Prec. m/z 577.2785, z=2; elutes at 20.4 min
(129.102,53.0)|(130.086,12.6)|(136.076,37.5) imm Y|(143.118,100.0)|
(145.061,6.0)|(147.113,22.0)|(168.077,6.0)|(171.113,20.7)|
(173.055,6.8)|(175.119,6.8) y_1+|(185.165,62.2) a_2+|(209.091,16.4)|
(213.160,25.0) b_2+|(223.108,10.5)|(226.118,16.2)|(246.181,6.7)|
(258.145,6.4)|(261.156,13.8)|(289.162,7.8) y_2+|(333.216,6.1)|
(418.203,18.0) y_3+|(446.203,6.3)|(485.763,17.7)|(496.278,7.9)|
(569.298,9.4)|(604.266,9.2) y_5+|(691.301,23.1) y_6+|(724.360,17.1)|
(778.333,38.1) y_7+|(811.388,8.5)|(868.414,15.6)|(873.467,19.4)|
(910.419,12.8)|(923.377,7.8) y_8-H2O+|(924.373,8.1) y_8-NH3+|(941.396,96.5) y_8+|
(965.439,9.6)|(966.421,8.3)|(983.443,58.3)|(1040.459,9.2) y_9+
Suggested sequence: IVYSSADENR
P(correct): 99%
Mods: none; Elemental formula: C48H76N14O19; Monoisotopic mass: 1152.5411 Da; Precursor error: +1.2 ppm; Explained intensity: 41%; Bonds covered: 8 of 9; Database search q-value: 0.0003; Measured neutral mass: 1152.542 Da; Stretches of unproven order: A6-D7

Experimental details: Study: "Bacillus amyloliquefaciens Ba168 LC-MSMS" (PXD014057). Material from Bacillus amyloliquefaciens was analysed. Proteins were digested with trypsin. These spectra were measured on Q Exactive.